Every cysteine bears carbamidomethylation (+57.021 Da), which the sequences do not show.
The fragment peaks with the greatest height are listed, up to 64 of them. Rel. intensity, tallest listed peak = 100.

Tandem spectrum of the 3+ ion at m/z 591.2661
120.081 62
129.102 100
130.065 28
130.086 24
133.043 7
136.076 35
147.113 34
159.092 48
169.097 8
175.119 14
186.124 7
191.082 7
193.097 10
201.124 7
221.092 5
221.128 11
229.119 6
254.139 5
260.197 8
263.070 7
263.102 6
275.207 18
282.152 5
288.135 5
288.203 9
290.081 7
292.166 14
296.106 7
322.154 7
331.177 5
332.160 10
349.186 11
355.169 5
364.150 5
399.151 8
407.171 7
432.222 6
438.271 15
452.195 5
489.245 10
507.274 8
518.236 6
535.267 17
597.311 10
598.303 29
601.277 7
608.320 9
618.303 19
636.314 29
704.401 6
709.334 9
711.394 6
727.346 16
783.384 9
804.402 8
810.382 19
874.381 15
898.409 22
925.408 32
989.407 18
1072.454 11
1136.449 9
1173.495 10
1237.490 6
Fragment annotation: 129.10 y1-H2O | 120.08 F immonium | 159.09 W immonium | 136.08 Y immonium | 147.11 y1 | 925.41 y7-CH4SO | 598.30 y4 | 636.31 b5 | 130.09 y1-NH3 | 898.41 b7 | 810.38 y6-CH4SO | 618.30 b5-H2O | 989.41 y7 | 275.21 y2 | 535.27 b4 | 727.35 y5 | 874.38 y6 | 438.27 y3 | 292.17 int. YK | 349.19 b3 | 193.10 int. GY-CO | 332.16 b3-NH3 | 608.32 a5 | 783.38 b6 | 709.33 y5-H2O | 507.27 a4 | 169.10 b2-NH3 | 290.08 int. EC | 133.04 C(cam) immonium | 263.07 int. DM[+15.9949] | 186.12 b2 | 407.17 int. GYW | 263.10 int. FD | 518.24 b4-NH3 | 331.18 b3-H2O | 364.15 int. TFD | 355.17 y5-H2O²⁺ | 221.09 int. GY | 288.14 int. WT | 452.20 int. CYK
ID: KGYWTFDM[+15.9949]ECYKK
Reliability: 99%
Competing matches: -
Mods: oxidation on M8 | Molecular formula: C81H114N18O23S2 | Calculated monoisotopic mass: 1770.7746 Da | Precursor mass error: +1.1 ppm | Explained intensity: 77% | Backbone bonds with an ion: 11 of 12 | Protein: Cytochrome P450 3A7 (CYP3A7, P24462) | Position in protein: 55-67 | Organism: Homo sapiens | Precursor neutral mass: 1770.776 Da

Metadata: The biological source of the sample is Homo sapiens. Recorded for this sample: clinical group: histologically normal; time: fetal; material: liver; extract: basic reversed-phase peptide fractionation; method: basic reversed-phase fractionation, LTQ Orbitrap Elite; fraction: 06. For digestion, trypsin was used. Acquired with HCD fragmentation.